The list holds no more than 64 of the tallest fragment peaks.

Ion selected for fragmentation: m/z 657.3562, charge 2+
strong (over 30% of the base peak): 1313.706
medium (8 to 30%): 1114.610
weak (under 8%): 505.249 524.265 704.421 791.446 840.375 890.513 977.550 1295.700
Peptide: AQHSVSTEK[+86.0368]IK
Posterior probability: 0.85
Other contenders: something else (0.15)
Mods: hydroxyisobutyrylation on K9
Elemental formula: C56H96N16O20
Theoretical neutral mass: 1312.6987 Da
Mass error: -0.6 ppm
Cleavages seen: 6 of 10
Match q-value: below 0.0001
Order not fixed by the main ion series: A1-Q2, T7-E8, K9-K11
Labelled peaks: 1313.706 precursor | 1114.610 y9 | 977.550 y8 | 791.446 y6 | 890.513 y7 | 505.249 b5-H2O | 840.375 b8 | 704.421 y5

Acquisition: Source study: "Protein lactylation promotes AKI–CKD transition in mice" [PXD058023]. The sample was sourced from Mus musculus. Conditions of this sample: material: kidney. The peptides result from digestion with trypsin. These spectra were measured on timsTOF Pro. Fragment peaks have been charge-reduced to 1+ wherever their charge could be determined.